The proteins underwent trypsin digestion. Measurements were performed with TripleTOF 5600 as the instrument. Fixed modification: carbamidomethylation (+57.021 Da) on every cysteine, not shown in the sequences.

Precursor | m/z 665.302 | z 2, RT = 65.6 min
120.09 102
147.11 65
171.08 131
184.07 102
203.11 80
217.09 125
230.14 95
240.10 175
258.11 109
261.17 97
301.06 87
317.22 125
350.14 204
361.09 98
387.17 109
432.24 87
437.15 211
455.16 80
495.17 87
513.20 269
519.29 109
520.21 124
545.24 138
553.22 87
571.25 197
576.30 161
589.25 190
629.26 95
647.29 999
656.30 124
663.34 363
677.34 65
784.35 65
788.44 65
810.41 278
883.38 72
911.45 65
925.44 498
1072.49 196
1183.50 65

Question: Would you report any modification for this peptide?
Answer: Modified: yes (acetylation on the N-terminus).

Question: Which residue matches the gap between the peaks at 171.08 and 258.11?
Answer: That is a gap of 87.03, so it matches serine (S) (residue mass 87.03).

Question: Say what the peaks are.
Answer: 925.44 y9 | 663.34 y7 | 810.41 y8 | 350.14 SFD internal | 1072.49 y10 | 240.10 b3-H2O | 576.30 y6 | 171.08 b2 | 317.22 y3 | 656.30 p-H2O 2+ | 520.21 b5 | 258.11 b3 | 387.17 b4-H2O | 519.29 y5 | 432.24 y4 | 147.11 y1 | 1183.50 b12

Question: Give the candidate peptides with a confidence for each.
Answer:
- [+42.0106]-GASFDFSGSDGLK, 99%

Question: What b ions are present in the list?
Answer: b2, b3, b5 and b12.

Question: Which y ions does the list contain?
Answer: y1, y3, y4, y5, y6, y7, y8, y9 and y10.